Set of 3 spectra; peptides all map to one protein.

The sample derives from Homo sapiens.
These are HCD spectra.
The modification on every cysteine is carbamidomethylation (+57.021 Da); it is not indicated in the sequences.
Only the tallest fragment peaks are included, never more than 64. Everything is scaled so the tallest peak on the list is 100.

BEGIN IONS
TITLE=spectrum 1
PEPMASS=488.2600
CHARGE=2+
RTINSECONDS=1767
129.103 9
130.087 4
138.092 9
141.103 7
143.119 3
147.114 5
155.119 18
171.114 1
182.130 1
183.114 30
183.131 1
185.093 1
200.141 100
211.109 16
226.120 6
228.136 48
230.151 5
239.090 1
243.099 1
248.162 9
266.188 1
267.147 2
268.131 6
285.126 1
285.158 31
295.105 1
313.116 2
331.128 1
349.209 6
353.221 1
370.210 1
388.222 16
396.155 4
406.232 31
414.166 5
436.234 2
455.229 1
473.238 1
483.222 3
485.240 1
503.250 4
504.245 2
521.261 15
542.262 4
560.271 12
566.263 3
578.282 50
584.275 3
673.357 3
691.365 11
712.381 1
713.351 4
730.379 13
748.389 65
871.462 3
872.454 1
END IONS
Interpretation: NLGIGN[Deamidated]GTTK (99%)
Fragment matches:
ion	m/z
y1-H2O+	129.10
y1-NH3+	130.09
int LG-CO	143.12
y1+	147.11
int LG	171.11
a2+	200.14
b2-NH3+	211.11
b2+	228.14
y2-H2O+	230.15
y2+	248.16
b3-H2O+	267.15
b3-NH3+	268.13
b3+	285.16
int GN[Deamidated]GT	331.13
y3+	349.21
y4-H2O+	388.22
y4+	406.23
y5-H2O+	503.25
y5+	521.26
y6-H2O+	560.27
y6+	578.28
y7-H2O+	673.36
y7+	691.37
y8-H2O+	730.38
y8+	748.39

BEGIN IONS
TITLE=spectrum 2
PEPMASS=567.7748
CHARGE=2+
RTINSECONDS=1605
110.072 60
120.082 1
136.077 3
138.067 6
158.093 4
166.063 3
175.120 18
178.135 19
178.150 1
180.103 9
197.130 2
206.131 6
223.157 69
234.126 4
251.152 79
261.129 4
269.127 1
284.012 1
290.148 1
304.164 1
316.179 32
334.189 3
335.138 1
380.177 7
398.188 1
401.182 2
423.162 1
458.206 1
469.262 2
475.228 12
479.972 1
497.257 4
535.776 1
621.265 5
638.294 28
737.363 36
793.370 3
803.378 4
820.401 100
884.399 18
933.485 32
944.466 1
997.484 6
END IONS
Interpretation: HLM[Oxidation]VYGNER (99%)
Fragment matches:
ion	m/z
imm. H	110.07
imm. Y	136.08
y1-NH3+	158.09
y1+	175.12
a2+	223.16
b2+	251.15
int LM[Oxidation]	261.13
y2+	304.16
b3-CH4SO+	334.19
int YGN	335.14
b3-H2O+	380.18
b3+	398.19
y3-NH3+	401.18
y4-NH3+	458.21
a4+	469.26
y4+	475.23
b4+	497.26
prec-CH4SO++	535.78
y5-NH3+	621.27
y5+	638.29
y6+	737.36
y7-CH4SO+	820.40
y7+	884.40
y8-CH4SO+	933.49
y8+	997.48

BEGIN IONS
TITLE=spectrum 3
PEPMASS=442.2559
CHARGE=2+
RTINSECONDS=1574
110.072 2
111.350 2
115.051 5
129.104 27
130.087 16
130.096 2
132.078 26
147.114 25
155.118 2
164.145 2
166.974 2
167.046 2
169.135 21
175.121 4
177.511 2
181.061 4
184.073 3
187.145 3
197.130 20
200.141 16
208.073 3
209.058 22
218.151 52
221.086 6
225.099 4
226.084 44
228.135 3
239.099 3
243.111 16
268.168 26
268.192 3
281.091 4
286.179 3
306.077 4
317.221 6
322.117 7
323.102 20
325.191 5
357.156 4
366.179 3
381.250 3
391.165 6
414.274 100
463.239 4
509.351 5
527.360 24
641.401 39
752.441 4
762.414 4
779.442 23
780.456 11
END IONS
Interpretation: NQNLPVAK (99%)
Fragment matches:
ion	m/z
y1-H2O+	129.10
y1-NH3+	130.09
y1+	147.11
int PV-CO	169.14
int PV	197.13
y2-H2O+	200.14
y2+	218.15
b2-H2O+	225.10
b2-NH3+	226.08
int NL	228.14
b2+	243.11
int PVA	268.17
y3+	317.22
int NLP	325.19
b3+	357.16
int LPVA	381.25
y4+	414.27
y5+	527.36
y6+	641.40
y7-NH3+	752.44

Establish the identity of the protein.
Phosphatidylinositol-binding clathrin assembly protein (PICALM, Q13492).

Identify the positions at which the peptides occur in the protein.
HLMVYGNER (84-92), NQNLPVAK (522-529), NLGIGNGTTK (550-559).

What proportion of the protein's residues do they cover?
Residue count: 27 covered of 652 total (4%).